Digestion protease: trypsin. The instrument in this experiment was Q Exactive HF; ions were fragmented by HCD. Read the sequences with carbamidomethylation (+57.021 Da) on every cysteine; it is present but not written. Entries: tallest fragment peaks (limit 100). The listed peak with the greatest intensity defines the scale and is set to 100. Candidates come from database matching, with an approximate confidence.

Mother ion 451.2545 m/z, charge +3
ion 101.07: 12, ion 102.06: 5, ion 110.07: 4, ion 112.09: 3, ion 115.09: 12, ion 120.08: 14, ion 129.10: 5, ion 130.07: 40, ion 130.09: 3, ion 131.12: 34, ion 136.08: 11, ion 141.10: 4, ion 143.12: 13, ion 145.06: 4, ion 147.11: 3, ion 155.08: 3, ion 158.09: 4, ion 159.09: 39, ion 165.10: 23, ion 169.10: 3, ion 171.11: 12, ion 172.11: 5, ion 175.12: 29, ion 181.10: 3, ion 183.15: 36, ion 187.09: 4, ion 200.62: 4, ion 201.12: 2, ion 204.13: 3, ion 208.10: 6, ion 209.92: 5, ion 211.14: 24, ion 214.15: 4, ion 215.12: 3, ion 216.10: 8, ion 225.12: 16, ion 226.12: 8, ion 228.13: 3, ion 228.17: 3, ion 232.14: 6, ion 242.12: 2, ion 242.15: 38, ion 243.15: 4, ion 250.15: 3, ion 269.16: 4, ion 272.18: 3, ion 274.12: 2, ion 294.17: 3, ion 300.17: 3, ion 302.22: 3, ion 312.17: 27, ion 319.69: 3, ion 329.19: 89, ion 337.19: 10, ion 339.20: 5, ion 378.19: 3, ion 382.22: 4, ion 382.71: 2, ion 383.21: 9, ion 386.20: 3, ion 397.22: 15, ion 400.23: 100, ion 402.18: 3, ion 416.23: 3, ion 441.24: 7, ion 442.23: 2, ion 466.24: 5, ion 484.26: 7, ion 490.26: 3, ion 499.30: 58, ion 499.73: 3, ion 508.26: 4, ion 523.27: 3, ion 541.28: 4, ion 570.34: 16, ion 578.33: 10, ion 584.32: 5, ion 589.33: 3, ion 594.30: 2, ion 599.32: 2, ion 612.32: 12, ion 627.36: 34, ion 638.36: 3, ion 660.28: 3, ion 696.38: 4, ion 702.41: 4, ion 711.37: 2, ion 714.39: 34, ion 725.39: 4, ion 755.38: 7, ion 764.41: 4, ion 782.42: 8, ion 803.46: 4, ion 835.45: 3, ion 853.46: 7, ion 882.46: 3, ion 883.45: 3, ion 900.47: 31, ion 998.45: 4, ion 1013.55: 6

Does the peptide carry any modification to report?
No, none.

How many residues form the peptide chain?
Peptide length = 13 residues.

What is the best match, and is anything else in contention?
LQPLWSGAVAPGR
Certainty: confident

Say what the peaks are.
101.07 imm. Q; 112.09 imm. R-NH3; 141.10 internal AP-CO; 143.12 internal AV-CO; 145.06 internal SG; 155.08 internal PG; 158.09 y1-NH3+; 159.09 imm. W; 165.10 y3++; 169.10 internal AP; 171.11 internal AV; 175.12 y1+; 183.15 internal PL-CO; 200.62 y4++; 211.14 internal PL; 214.15 a2+; 215.12 y2-NH3+; 216.10 internal SGA; 225.12 b2-NH3+; 226.12 internal QP; 228.13 internal GAV; 232.14 y2+; 242.15 b2+; 250.15 y5++; 272.18 internal LW-CO; 274.12 internal WS; 300.17 internal LW; 312.17 y3-NH3+; 329.19 y3+; 339.20 b3+; 382.22 y4-H2O+; 383.21 y4-NH3+; 397.22 internal PLW; 400.23 y4+; 402.18 internal WSGA; 442.23 y9-NH3++; 484.26 internal PLWS; 499.30 y5+; 541.28 internal PLWSG; 570.34 y6+; 612.32 internal PLWSGA; 627.36 y7+; 638.36 b5+; 696.38 y8-H2O+; 714.39 y8+; 725.39 b6+; 764.41 b7-H2O+; 782.42 b7+; 835.45 b8-H2O+; 853.46 b8+; 882.46 y9-H2O+; 900.47 y9+; 1013.55 y10+

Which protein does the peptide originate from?
Alpha-1-B glycoprotein (A1BG, A0A452RZ81, Ursus americanus), residues 471 to 483 (not unique: other genes encoding it, 1).

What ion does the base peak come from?
Identity of m/z 400.23: y4+ - the last 4 residues (APGR), charge 1+.